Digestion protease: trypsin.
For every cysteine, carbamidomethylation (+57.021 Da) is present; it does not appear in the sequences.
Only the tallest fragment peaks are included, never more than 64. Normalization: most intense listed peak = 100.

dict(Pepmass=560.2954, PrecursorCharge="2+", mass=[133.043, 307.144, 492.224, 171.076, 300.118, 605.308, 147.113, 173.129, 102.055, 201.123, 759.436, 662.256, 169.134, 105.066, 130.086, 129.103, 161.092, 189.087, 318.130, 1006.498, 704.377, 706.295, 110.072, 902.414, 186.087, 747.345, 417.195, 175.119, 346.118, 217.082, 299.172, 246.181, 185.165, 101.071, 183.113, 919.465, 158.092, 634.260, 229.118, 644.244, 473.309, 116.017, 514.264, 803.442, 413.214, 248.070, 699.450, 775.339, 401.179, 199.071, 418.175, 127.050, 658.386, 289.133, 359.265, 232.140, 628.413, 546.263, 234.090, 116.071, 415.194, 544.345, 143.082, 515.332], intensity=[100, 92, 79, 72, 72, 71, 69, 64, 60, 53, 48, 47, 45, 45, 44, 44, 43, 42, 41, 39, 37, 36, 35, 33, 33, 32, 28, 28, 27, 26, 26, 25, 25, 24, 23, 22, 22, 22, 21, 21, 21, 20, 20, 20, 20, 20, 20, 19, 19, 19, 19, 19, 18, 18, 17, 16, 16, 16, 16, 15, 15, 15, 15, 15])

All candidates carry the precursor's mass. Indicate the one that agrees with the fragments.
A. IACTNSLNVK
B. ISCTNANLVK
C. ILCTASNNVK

B, that is, ISCTNANLVK. A count of matched b and y ions gives 4 for A, 10 for B and 3 for C.

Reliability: 0.99
Assignments: 129.103 (y1-H2O), 130.086 (y1-NH3), 133.043 (imm C(cam)), 147.113 (y1), 173.129 (a2), 183.113 (b2-H2O), 201.123 (b2), 246.181 (y2), 299.172 (int. ANL), 359.265 (y3), 401.179 (int. TNAN), 413.214 (int. NANL), 473.309 (y4), 544.345 (y5), 658.386 (y6), 759.436 (y7), 919.465 (y8), 1006.498 (y9)